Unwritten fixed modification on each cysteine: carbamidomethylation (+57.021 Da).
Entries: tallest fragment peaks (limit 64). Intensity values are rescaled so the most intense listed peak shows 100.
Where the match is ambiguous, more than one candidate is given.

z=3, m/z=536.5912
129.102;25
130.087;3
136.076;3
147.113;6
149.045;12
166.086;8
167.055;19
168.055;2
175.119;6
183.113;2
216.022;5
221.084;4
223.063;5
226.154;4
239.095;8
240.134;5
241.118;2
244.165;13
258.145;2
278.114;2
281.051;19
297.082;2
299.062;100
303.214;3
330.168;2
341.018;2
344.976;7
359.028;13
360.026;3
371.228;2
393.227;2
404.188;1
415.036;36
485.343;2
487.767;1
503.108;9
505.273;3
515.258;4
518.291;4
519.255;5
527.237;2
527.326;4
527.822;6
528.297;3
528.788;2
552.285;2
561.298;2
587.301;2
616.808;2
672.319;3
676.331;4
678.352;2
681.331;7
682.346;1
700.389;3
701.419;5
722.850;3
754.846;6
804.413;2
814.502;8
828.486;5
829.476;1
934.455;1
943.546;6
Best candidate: VM(ox)EEEGLKDEEKR (0.90)
Mods: oxidation on M2 | Formula: C65H110N18O27S | Theoretical neutral mass: 1606.7509 Da | Mass error: +0.6 ppm | Intensity explained: 10% | Cleavages seen: 10 of 12 | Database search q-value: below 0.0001 | Protein's organism: Mus musculus
Ion assignments:
y11++: 681.33
y12++: 754.85
y1: 175.12
y5: 676.33
precursor-CH4SO+++: 515.26
y12-CH4SO++: 722.85
y2: 303.21
y11-H2O++: 672.32
b2-CH4SO: 183.11
y4: 561.30
y6: 804.41
y10++: 616.81
y9++: 552.29
y8++: 487.77

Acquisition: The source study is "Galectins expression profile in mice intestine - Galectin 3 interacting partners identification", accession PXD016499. The origin of the sample is Mus musculus. Experimental condition: strain: C57BL/6; material: jejunum enterocytes. Cleaved with trypsin. MS2 fragmentation method: HCD.